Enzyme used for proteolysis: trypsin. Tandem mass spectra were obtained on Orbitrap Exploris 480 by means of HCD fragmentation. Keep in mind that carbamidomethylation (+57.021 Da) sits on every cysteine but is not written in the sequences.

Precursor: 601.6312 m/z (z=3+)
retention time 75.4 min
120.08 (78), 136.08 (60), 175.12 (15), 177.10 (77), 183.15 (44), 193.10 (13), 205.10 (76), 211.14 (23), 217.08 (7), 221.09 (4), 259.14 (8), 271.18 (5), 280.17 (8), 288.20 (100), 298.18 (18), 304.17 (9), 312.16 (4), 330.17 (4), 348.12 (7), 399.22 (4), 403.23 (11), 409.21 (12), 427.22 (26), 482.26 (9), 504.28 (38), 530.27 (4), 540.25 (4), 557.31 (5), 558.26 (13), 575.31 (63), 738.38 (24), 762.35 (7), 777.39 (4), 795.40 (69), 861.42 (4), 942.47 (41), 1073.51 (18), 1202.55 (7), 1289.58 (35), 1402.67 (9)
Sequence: GFVPLSEMFGYATDLR, near certain, 99%
Elemental formula: C83H123N19O24S | Calculated mass: 1801.8709 Da | Intensity explained: 95% | Cleavages seen: 14 of 15 | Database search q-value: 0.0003 | Measured neutral mass: 1801.872 Da
Matched peaks:
120.08 (78) (imm. F), 136.08 (60) (imm. Y), 175.12 (15) (y1), 177.10 (77) (a2), 183.15 (44) (internal-PL-28), 193.10 (13) (internal-GY-28), 205.10 (76) (b2), 211.14 (23) (internal-PL), 217.08 (7) (internal-SE), 221.09 (4) (internal-GY), 259.14 (8) (?), 271.18 (5) (y2-17), 280.17 (8) (internal-PLS-18), 288.20 (100) (y2), 298.18 (18) (internal-PLS), 304.17 (9) (b3), 312.16 (4) (internal-LSE-18), 330.17 (4) (internal-LSE), 348.12 (7) (internal-SEM), 399.22 (4) (?), 403.23 (11) (y3), 409.21 (12) (?), 427.22 (26) (internal-PLSE), 482.26 (9) (?), 504.28 (38) (y4), 530.27 (4) (?), 540.25 (4) (?), 557.31 (5) (y5-18), 558.26 (13) (internal-PLSEM), 575.31 (63) (y5), 738.38 (24) (y6), 762.35 (7) (?), 777.39 (4) (y7-18), 795.40 (69) (y7), 861.42 (4) (b8), 942.47 (41) (y8), 1073.51 (18) (y9), 1202.55 (7) (y10), 1289.58 (35) (y11), 1402.67 (9) (y12)